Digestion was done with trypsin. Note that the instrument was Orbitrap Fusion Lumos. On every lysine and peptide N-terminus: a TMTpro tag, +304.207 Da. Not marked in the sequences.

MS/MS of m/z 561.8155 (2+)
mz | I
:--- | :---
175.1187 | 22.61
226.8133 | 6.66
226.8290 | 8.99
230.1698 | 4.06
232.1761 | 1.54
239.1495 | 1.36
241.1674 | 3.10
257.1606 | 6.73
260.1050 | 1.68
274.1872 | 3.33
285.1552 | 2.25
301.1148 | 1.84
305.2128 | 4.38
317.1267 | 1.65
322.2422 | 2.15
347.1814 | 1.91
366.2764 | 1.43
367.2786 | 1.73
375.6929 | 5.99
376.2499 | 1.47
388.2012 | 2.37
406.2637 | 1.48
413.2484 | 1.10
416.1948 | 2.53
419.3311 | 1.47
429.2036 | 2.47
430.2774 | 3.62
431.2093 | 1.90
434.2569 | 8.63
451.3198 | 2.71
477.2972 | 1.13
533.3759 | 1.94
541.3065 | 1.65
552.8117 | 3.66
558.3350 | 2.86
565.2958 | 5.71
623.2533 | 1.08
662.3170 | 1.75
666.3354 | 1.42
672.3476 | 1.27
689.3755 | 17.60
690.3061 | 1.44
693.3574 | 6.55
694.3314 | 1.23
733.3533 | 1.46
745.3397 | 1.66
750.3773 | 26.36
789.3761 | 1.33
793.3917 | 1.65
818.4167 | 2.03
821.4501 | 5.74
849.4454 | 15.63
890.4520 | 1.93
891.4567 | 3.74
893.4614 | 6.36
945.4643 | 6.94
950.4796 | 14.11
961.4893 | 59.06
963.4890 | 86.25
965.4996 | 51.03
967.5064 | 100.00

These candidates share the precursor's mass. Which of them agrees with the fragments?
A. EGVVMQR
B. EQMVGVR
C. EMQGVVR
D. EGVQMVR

C: EMQGVVR. b and y ions matched in the spectrum: 3 for A, 7 for B, 10 for C and 5 for D.

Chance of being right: 0.99
Peak labels:
y1: 175.1187
y2-NH3: 257.1606
y2: 274.1872
internal QGV: 285.1552
tag ion: 305.2128
internal MQG: 317.1267
a1: 406.2637
y4-NH3: 413.2484
internal MQGV: 416.1948
y4: 430.2774
b1: 434.2569
y5-NH3: 541.3065
precursor-H2O^2+: 552.8117
y5: 558.3350
b2: 565.2958
y6-NH3: 672.3476
y6: 689.3755
b3: 693.3574
b4-NH3: 733.3533
b4: 750.3773
a5: 821.4501
b5: 849.4454